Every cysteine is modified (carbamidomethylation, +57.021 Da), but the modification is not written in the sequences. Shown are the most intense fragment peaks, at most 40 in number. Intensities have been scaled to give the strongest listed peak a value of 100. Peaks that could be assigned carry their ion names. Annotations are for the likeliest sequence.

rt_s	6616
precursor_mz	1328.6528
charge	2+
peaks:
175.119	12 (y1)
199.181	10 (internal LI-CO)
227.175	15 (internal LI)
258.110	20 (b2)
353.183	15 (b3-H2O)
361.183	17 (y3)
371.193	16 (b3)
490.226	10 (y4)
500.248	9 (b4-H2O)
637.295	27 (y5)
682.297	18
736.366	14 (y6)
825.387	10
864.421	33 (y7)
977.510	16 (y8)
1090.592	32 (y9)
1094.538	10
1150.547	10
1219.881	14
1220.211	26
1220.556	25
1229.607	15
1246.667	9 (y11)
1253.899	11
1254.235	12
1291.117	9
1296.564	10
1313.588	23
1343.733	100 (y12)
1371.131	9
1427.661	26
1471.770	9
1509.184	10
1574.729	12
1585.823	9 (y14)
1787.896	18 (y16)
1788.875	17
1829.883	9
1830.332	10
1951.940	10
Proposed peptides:
* EQIFSTYSDNQPGVLIQVFEGER	confident, 99%
Modifications: none; Elemental formula: C118H178N30O40; Calculated monoisotopic mass: 2655.2817 Da; Error: +3.5 ppm; Observed mass: 2655.291 Da; Order taken from the database: E1-Q2, F4-Y7, S8-D9, N10-Q11, G13-V14, G21-E22

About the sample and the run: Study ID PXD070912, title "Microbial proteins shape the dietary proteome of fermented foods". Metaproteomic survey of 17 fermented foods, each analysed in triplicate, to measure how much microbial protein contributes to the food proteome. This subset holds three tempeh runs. The sample: material: tempeh; extract: SDS lysate, S-Trap tryptic peptides. Enzymatic digestion was performed using trypsin. Instrument: Orbitrap Exploris 480, HCD.